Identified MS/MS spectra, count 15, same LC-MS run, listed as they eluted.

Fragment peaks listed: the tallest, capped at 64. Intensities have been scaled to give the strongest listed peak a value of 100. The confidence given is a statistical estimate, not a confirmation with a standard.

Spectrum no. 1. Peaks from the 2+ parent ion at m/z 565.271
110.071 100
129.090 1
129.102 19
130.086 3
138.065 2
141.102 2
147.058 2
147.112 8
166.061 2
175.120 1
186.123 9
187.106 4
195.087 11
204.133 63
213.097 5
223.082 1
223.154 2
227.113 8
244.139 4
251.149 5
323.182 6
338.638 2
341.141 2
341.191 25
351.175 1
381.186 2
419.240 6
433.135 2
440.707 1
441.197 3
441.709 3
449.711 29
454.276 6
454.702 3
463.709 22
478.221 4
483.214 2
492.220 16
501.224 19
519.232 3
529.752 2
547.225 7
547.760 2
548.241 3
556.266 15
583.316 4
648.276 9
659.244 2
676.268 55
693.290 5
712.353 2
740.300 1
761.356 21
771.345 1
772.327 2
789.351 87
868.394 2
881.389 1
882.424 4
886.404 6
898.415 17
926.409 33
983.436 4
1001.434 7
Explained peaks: y1+ 147.112 | y2+ 204.133 | y3+ 341.191 | y4+ 454.276 | y5+ 583.316 | y6+ 712.353 | y7+ 886.404 | b2+ 244.139 | b4+ 547.225 | b5+ 676.268 | b5++ 338.638 | b6+ 789.351 | b7+ 926.409 | b7++ 463.709 | b8+ 983.436 | b8++ 492.220 | y1-H2O+ 129.102 | y1-NH3+ 130.086 | y2-H2O+ 186.123 | y2-NH3+ 187.106 | y3-H2O+ 323.182 | y7-H2O+ 868.394 | b2-NH3+ 227.113 | b5-NH3+ 659.244 | b6-H2O+ 771.345 | b6-NH3+ 772.327 | b7-H2O++ 454.702 | b8-H2O++ 483.214 | a4+ 519.232 | a5+ 648.276 | a6+ 761.356 | a7+ 898.415 | p-H2O++ 556.266 | internal HG 195.087 | internal LH-CO 223.154 | internal LH 251.149 | internal C[+71.0371]EE 433.135 | H immonium 110.071
Proposed sequence: SRC[+71.0371]EELHGK (fairly confident, 90%)

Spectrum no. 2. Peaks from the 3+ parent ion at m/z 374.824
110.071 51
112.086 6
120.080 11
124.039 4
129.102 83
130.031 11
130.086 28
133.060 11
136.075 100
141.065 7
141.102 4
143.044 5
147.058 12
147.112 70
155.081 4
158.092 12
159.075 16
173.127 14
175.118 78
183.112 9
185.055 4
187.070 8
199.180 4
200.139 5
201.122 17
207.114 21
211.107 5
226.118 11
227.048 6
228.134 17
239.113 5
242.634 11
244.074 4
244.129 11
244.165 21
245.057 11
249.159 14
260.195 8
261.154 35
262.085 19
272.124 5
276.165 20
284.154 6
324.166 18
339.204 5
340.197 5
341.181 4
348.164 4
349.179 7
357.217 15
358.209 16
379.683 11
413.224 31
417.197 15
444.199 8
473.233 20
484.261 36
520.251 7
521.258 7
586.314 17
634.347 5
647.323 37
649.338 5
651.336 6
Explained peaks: y1+ 175.118 | y2+ 276.165 | y3+ 413.224 | y3++ 207.114 | y4+ 484.261 | y4++ 242.634 | y5+ 647.323 | y5++ 324.166 | y7++ 417.197 | y1-NH3+ 158.092 | y6-H2O++ 379.683 | a2+ 262.085 | internal GE-CO 159.075 | internal GE 187.070 | internal HT 239.113 | H immonium 110.071 | R-NH3 immonium 112.086 | Y immonium 136.075
Proposed sequence: DC[+71.0371]GEYAHTR (fairly confident, 90%)

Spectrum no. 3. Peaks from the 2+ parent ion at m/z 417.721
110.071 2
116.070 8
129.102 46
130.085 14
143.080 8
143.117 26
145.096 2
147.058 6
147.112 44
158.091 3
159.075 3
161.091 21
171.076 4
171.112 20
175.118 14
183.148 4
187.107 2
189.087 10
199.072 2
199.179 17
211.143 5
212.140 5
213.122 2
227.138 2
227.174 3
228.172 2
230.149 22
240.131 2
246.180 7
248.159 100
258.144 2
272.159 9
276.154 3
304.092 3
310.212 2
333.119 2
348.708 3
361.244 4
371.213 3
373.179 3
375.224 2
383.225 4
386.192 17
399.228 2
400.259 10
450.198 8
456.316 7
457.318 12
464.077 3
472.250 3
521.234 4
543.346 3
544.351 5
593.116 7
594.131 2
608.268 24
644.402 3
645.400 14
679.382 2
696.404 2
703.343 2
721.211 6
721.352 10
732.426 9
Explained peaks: y1+ 147.112 | y2+ 276.154 | y3+ 450.198 | y4+ 521.234 | y5+ 608.268 | y6+ 721.352 | b2+ 227.174 | y1-H2O+ 129.102 | y1-NH3+ 130.085 | y2-H2O+ 258.144 | y6-H2O+ 703.343 | a2+ 199.179 | internal LSA 272.159 | internal SAC[+71.0371] 333.119
Proposed sequence: ILSAC[+71.0371]EK (fairly confident, 90%)

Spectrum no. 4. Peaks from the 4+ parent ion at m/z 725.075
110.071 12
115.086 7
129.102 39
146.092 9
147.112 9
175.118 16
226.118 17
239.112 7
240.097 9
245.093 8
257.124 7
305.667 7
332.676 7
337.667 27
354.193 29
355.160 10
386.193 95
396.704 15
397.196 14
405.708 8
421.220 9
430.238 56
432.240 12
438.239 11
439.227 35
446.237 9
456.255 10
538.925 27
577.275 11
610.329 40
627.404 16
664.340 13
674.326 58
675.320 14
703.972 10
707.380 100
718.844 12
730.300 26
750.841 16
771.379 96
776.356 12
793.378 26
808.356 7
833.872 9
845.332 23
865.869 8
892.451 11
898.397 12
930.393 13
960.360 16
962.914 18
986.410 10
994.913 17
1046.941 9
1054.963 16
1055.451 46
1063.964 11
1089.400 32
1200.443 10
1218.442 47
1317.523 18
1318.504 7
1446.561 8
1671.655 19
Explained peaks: y1+ 175.118 | y4+ 430.238 | y5+ 577.275 | y6+ 674.326 | y6++ 337.667 | y7+ 771.379 | y7++ 386.193 | y15++ 750.841 | y16++ 808.356 | y17++ 865.869 | y18++ 930.393 | y19++ 994.913 | b2+ 257.124 | b4+ 456.255 | b7++ 405.708 | b20++ 1063.964 | y6-CH4SO+ 610.329 | y6-CH4SO++ 305.667 | y7-CH4SO+ 707.380 | y7-CH4SO++ 354.193 | y10-NH3+ 1055.451 | y15-CH4SO++ 718.844 | y16-CH4SO++ 776.356 | y17-CH4SO++ 833.872 | y18-CH4SO++ 898.397 | y19-CH4SO++ 962.914 | b2-H2O+ 239.112 | b2-NH3+ 240.097 | b4-NH3+ 439.227 | b6-NH3+ 664.340 | b6-NH3++ 332.676 | b7-NH3+ 793.378 | b7-H2O++ 396.704 | b7-NH3++ 397.196 | b8-NH3+ 892.451 | b8-H2O++ 446.237 | b20-H2O++ 1054.963 | internal PQ 226.118 | internal PM(ox) 245.093 | internal PQE 355.160
Proposed sequence: QQKAPQEVEEDDGRSGAGEDPPM(ox)PASR (confident, 99%)

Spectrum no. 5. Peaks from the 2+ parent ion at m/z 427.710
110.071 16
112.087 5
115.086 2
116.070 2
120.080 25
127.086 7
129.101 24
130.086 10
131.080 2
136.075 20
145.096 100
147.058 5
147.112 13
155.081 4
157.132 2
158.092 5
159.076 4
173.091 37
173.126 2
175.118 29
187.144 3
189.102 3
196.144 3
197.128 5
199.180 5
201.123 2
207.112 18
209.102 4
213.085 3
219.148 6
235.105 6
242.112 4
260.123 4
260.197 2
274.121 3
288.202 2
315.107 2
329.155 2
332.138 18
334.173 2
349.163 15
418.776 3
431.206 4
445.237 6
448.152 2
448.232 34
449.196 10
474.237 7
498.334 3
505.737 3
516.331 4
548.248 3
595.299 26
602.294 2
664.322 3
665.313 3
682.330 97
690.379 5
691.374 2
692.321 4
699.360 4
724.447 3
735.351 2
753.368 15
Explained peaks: y1+ 175.118 | y2+ 349.163 | y3+ 448.232 | y4+ 595.299 | y5+ 682.330 | y6+ 753.368 | b2+ 173.091 | b3+ 260.123 | y1-NH3+ 158.092 | y2-NH3+ 332.138 | y3-NH3+ 431.206 | y5-H2O+ 664.322 | y6-H2O+ 735.351 | b2-H2O+ 155.081 | b3-H2O+ 242.112 | a2+ 145.096 | internal AS-CO 131.080 | internal AS 159.076 | internal SF-CO 207.112 | internal SF 235.105 | internal VC[+71.0371] 274.121 | internal SFV 334.173 | R-NH3 immonium 112.087 | F immonium 120.080
Proposed sequence: TASFVC[+71.0371]R (fairly confident, 90%)

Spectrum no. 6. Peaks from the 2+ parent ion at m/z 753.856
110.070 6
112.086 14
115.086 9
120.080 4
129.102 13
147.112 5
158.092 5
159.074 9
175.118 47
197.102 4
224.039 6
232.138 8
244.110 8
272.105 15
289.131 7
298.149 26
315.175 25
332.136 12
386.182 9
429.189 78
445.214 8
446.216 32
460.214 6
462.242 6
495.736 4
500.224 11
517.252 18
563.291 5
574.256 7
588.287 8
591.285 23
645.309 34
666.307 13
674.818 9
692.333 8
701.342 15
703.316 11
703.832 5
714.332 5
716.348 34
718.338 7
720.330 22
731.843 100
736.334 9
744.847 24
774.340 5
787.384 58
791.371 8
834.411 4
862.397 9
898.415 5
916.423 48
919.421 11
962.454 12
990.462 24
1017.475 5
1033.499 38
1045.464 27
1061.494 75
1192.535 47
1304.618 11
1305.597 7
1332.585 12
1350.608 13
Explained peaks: y1+ 175.118 | y3+ 446.216 | y4+ 517.252 | y5+ 588.287 | y6+ 645.309 | y7+ 716.348 | y8+ 787.384 | y9+ 916.423 | y10+ 1045.464 | y11+ 1192.535 | y12++ 674.818 | b2+ 159.074 | b3+ 315.175 | b4+ 462.242 | b5+ 591.285 | b6+ 720.330 | b7+ 791.371 | b8+ 862.397 | b9+ 919.421 | b9++ 460.214 | b10+ 990.462 | b10++ 495.736 | b11+ 1061.494 | b13+ 1332.585 | y1-NH3+ 158.092 | y2-NH3+ 332.136 | y3-NH3+ 429.189 | y4-NH3+ 500.224 | y9-H2O+ 898.415 | y12-NH3++ 666.307 | b3-NH3+ 298.149 | b4-NH3+ 445.214 | b5-NH3+ 574.256 | b7-NH3+ 774.340 | a5+ 563.291 | a6+ 692.333 | a8+ 834.411 | a11+ 1033.499 | p-H2O++ 744.847 | internal PC[+71.0371]-CO 244.110 | internal PC[+71.0371] 272.105 | R-NH3 immonium 112.086 | F immonium 120.080
Proposed sequence: TGRFEEAAGAAPC[+71.0371]R (fairly confident, 90%)

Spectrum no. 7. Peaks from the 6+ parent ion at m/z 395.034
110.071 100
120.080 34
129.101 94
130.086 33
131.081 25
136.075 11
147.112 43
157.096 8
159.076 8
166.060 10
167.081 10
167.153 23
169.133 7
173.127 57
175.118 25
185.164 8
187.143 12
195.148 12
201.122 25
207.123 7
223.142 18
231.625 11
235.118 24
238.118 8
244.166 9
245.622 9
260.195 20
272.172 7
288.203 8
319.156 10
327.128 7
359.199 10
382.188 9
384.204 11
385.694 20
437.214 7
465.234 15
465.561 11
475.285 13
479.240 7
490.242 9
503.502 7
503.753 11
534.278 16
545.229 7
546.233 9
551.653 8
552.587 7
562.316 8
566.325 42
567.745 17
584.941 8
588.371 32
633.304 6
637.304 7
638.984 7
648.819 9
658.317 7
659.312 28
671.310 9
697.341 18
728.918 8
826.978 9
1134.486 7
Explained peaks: y1+ 147.112 | y2+ 260.195 | y9++ 534.278 | y11++ 648.819 | y12++ 697.341 | y12+++ 465.234 | b13+++ 479.240 | y1-H2O+ 129.101 | y1-NH3+ 130.086 | a2+ 169.133 | internal PND 327.128 | internal PHF 382.188 | internal HFV 384.204 | internal PSAPH 490.242 | internal PSAPHF 637.304 | H immonium 110.071 | F immonium 120.080
Proposed sequence: VPSAPHFVHPNDHANREAELK (fairly confident, 90%)

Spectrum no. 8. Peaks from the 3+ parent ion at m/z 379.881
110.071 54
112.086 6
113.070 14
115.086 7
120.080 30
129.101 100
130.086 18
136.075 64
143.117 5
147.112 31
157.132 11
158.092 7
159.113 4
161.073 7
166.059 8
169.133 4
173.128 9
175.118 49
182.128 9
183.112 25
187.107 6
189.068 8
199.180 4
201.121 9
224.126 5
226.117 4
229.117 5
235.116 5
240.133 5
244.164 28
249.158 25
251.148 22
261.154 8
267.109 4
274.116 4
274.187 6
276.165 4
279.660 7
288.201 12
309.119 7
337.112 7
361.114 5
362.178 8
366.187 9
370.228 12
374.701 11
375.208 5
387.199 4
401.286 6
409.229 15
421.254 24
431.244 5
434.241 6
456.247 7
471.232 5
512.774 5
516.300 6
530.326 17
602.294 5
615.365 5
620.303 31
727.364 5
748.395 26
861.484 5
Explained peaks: y1+ 147.112 | y3+ 434.241 | y5+ 620.303 | y6+ 748.395 | y6++ 374.701 | y7+ 861.484 | y7++ 431.244 | y8++ 512.774 | y1-H2O+ 129.101 | y1-NH3+ 130.086 | y5-H2O+ 602.294 | y6-NH3++ 366.187 | a2+ 249.158 | internal GEC[+71.0371] 361.114 | Y immonium 136.075
Proposed sequence: IYLKGEC[+71.0371]LK (fairly confident, 90%)

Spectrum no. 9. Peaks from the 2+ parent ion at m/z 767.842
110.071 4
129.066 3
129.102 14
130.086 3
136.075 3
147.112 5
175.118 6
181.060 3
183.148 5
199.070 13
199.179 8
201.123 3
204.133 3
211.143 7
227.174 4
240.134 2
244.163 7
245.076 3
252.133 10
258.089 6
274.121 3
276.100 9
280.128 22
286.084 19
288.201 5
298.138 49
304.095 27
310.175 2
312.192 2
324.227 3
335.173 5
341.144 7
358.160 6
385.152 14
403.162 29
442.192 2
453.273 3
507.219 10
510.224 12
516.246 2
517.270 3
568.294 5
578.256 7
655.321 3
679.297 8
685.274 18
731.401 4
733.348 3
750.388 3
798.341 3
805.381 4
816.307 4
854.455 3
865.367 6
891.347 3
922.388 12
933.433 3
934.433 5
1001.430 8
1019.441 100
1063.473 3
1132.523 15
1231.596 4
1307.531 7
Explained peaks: y1+ 147.112 | y2+ 204.133 | y3+ 335.173 | y5+ 507.219 | y6+ 578.256 | y9+ 865.367 | y10+ 922.388 | y11+ 1019.441 | y11++ 510.224 | y12+ 1132.523 | y13+ 1231.596 | b2+ 304.095 | b3+ 403.162 | b4+ 516.246 | y1-H2O+ 129.102 | y1-NH3+ 130.086 | y11-H2O+ 1001.430 | b2-H2O+ 286.084 | b3-H2O+ 385.152 | a2+ 276.100 | internal AG 129.066 | internal LP-CO 183.148 | internal LP 211.143 | internal C[+71.0371]V 274.121 | internal PGGE 341.144 | internal PGGET 442.192
Proposed sequence: EC[+71.0371]VLPGGETAGDMGK (fairly confident, 90%)

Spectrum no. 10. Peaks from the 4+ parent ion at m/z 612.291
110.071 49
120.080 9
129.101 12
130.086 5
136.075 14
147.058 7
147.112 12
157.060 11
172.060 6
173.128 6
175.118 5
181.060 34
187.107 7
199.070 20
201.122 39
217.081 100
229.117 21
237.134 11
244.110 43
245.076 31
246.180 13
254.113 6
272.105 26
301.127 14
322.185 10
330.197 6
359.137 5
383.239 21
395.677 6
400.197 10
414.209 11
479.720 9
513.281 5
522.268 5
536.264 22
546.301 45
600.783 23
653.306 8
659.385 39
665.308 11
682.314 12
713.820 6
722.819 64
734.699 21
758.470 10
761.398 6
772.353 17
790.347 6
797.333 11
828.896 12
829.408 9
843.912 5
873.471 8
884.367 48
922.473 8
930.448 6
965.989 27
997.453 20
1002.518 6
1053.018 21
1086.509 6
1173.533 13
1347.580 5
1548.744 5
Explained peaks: y1+ 147.112 | y2+ 246.180 | y3+ 383.239 | y4+ 546.301 | y5+ 659.385 | y5++ 330.197 | y7+ 873.471 | y8+ 1002.518 | y16++ 922.473 | y17++ 965.989 | y18++ 1053.018 | y19+++ 734.699 | b2+ 245.076 | b13++ 722.819 | y1-H2O+ 129.101 | y1-NH3+ 130.086 | b13-H2O++ 713.820 | a2+ 217.081 | internal HV 237.134 | internal PC[+71.0371]-CO 244.110 | internal PC[+71.0371] 272.105 | internal YH 301.127 | internal PC[+71.0371]S 359.137 | internal YHV 400.197 | internal IYH 414.209 | internal VIYH 513.281 | H immonium 110.071 | Y immonium 136.075
Proposed sequence: DEPC[+71.0371]SSTSRPALEEDVIYHVK (fairly confident, 90%)

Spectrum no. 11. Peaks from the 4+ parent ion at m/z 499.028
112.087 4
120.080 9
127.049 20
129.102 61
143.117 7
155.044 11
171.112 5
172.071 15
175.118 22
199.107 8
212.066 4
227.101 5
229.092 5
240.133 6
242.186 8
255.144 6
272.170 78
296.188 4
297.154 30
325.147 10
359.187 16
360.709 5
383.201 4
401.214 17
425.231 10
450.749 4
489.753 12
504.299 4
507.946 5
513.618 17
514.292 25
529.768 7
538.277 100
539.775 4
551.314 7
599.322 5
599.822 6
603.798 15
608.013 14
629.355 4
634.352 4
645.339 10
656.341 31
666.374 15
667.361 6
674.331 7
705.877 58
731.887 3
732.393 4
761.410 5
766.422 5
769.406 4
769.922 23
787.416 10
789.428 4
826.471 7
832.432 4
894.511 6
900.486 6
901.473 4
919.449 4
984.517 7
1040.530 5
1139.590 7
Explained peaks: y1+ 175.118 | y2+ 272.170 | y3+ 401.214 | y4+ 514.292 | y5+ 645.339 | y8+ 984.517 | y10++ 599.322 | y11++ 656.341 | y12++ 705.877 | y13++ 769.922 | y13+++ 513.618 | y14++ 826.471 | y14+++ 551.314 | y16+++ 608.013 | b2+ 172.071 | b3+ 229.092 | y2-NH3+ 255.144 | y3-H2O+ 383.201 | y13-NH3++ 761.410 | b2-NH3+ 155.044 | b3-NH3+ 212.066 | b4-NH3+ 325.147 | b13-NH3++ 666.374 | b14-NH3++ 731.887 | b17-NH3++ 901.473 | internal GL-CO 143.117 | internal GL 171.112 | internal EP-CO 199.107 | internal EP 227.101 | internal IK 242.186 | R-NH3 immonium 112.087 | y10++ isotope 599.822 | b14-NH3++ isotope 732.393
Proposed sequence: GNGLIKVNGRPLEMIEPR (confident, 99%)

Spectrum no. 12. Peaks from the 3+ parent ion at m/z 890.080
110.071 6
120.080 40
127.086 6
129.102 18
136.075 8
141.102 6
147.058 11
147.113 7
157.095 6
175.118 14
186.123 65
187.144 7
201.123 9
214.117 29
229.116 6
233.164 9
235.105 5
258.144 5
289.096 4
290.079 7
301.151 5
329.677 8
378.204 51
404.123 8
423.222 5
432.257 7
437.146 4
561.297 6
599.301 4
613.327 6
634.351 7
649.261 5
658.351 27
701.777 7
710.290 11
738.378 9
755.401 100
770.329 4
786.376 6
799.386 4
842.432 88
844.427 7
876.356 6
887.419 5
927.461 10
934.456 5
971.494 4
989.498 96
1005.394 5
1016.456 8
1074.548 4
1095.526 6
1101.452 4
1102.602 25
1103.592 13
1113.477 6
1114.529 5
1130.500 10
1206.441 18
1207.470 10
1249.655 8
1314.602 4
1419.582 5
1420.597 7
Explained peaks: y1+ 175.118 | y4+ 432.257 | y5+ 561.297 | y6+ 658.351 | y6++ 329.677 | y7+ 755.401 | y7++ 378.204 | y8+ 842.432 | y9+ 989.498 | y11+ 1249.655 | b2+ 214.117 | b3+ 301.151 | b7+ 786.376 | b8+ 887.419 | b9+ 1016.456 | b10+ 1130.500 | b12+ 1419.582 | b12++ 710.290 | y7-NH3+ 738.378 | y9-H2O+ 971.494 | b10-NH3+ 1113.477 | b12-NH3++ 701.777 | a2+ 186.123 | internal VT 201.123 | internal EV 229.116 | internal FS 235.105 | internal EK 258.144 | internal NC[+71.0371] 289.096 | internal C[+71.0371]D 290.079 | internal NC[+71.0371]D 404.123 | internal PPEV 423.222 | internal C[+71.0371]DF 437.146 | F immonium 120.080 | b12+ isotope 1420.597
Proposed sequence: NVSNEKNTENC[+71.0371]DFLFSPPEVTGR (fairly confident, 90%)

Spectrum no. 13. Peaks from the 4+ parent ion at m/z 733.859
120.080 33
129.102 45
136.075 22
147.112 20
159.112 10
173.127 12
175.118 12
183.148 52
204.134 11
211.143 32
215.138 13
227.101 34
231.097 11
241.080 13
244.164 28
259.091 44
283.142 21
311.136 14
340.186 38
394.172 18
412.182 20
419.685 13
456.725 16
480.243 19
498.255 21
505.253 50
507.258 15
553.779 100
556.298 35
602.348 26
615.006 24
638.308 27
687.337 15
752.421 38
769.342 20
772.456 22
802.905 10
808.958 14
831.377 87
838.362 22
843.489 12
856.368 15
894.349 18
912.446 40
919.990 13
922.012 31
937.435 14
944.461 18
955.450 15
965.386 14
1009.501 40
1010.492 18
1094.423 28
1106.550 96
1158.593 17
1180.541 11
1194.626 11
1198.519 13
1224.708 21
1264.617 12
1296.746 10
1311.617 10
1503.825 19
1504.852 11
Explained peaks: y1+ 175.118 | y4+ 556.298 | y5+ 687.337 | y7+ 912.446 | y7++ 456.725 | y8+ 1009.501 | y8++ 505.253 | y9+ 1106.550 | y9++ 553.779 | y11+ 1264.617 | b6+ 638.308 | b7+ 769.342 | b8+ 856.368 | b9+ 955.450 | b8-H2O+ 838.362 | b8-H2O++ 419.685 | b9-H2O+ 937.435 | b12-H2O+ 1198.519 | b13-H2O+ 1311.617 | b23-NH3++ 1180.541 | internal PIE 340.186 | internal PIEGT 498.255 | F immonium 120.080
Proposed sequence: MHAGQLMSVSSSLPIEGTPPPQMPHFR (fairly confident, 90%)

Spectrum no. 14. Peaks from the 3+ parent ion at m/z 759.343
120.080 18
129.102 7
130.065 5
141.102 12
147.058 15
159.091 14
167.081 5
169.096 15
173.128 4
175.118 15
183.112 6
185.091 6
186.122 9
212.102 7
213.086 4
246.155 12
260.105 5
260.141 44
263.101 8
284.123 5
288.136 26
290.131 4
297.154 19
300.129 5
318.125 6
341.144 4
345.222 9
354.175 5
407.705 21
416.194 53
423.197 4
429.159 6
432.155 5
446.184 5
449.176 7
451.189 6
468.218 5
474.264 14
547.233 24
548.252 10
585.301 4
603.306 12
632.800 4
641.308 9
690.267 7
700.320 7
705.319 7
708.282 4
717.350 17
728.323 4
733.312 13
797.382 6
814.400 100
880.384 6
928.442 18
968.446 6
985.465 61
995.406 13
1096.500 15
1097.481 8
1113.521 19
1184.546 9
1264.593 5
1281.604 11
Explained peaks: y1+ 175.118 | y2+ 246.155 | y3+ 345.222 | y4+ 474.264 | y5+ 603.306 | y6+ 717.350 | y7+ 814.400 | y7++ 407.705 | y8+ 928.442 | y9+ 985.465 | y10+ 1113.521 | y12+ 1281.604 | y12++ 641.308 | b2+ 288.136 | b3+ 416.194 | b4+ 547.233 | b5+ 733.312 | b6+ 880.384 | b7+ 995.406 | y5-H2O+ 585.301 | y6-NH3+ 700.320 | y7-NH3+ 797.382 | y9-NH3+ 968.446 | y10-NH3+ 1096.500 | y12-NH3+ 1264.593 | y12-NH3++ 632.800 | a1+ 147.058 | a2+ 260.141 | a5+ 705.319 | internal PA-CO 141.102 | internal PA 169.096 | internal DP-CO 185.091 | internal NP 212.102 | internal DP 213.086 | internal QM 260.105 | internal FD 263.101 | internal DPA 284.123 | internal MW-CO 290.131 | internal PAQ 297.154 | internal QGN 300.129 | internal MW 318.125 | internal PNE 341.144 | internal PAQG 354.175 | internal QMW 446.184 | internal WFD 449.176 | internal PAQGN 468.218 | F immonium 120.080 | W immonium 159.091
Proposed sequence: C[+71.0371]IQMWFDPAQGNPNEEVAR (fairly confident, 90%)

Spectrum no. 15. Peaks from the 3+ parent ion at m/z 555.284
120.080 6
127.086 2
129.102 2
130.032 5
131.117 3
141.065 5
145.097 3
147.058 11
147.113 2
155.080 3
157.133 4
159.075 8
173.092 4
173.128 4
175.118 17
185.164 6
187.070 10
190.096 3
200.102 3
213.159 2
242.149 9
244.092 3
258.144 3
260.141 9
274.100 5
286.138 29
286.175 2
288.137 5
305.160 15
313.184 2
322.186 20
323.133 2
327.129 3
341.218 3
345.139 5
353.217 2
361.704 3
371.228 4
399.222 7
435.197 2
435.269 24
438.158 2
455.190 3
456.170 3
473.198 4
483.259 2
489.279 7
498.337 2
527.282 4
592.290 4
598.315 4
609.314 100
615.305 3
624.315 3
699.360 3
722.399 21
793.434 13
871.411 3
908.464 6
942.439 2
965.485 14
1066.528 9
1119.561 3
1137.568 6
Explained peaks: y1+ 175.118 | y2+ 322.186 | y3+ 435.269 | y4+ 609.314 | y4++ 305.160 | y5+ 722.399 | y5++ 361.704 | y6+ 793.434 | y7+ 908.464 | y8+ 965.485 | y9+ 1066.528 | y10+ 1137.568 | b2+ 187.070 | b3+ 286.138 | b4+ 399.222 | b5+ 527.282 | b6+ 598.315 | b7+ 699.360 | b9+ 871.411 | b10+ 942.439 | y4-NH3+ 592.290 | y10-H2O+ 1119.561 | y11-H2O++ 624.315 | a2+ 159.075 | a3+ 258.144 | a4+ 371.228 | internal AT-CO 145.097 | internal AT-H2O 155.080 | internal AT 173.092 | internal VI-CO 185.164 | internal QA 200.102 | internal VI 213.159 | internal IQ 242.149 | internal GDA 244.092 | internal IC[+71.0371]-CO 260.141 | internal TGD 274.100 | internal IC[+71.0371] 288.137 | internal IQA 313.184 | internal VIQ 341.218 | internal ATGD 345.139 | F immonium 120.080
Proposed sequence: ADVIQATGDAIC[+71.0371]IFR (fairly confident, 90%)

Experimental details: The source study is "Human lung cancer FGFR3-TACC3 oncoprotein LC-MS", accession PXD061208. Sample: Homo sapiens. RIPA lysis, anti-FLAG M2 bead immunoprecipitation, FASP trypsin digestion; nanoLC (C18, 60 min gradient) on Orbitrap Exploris 480 with FAIMS (-40/-60 V), DDA HCD, label-free. Conditions of this sample: strain: A549; material: cell lysate immunoprecipitate; extract: anti-FLAG immunoprecipitation. Peptides were produced with trypsin as the protease. How were the spectra acquired? On Orbitrap Exploris 480, using HCD.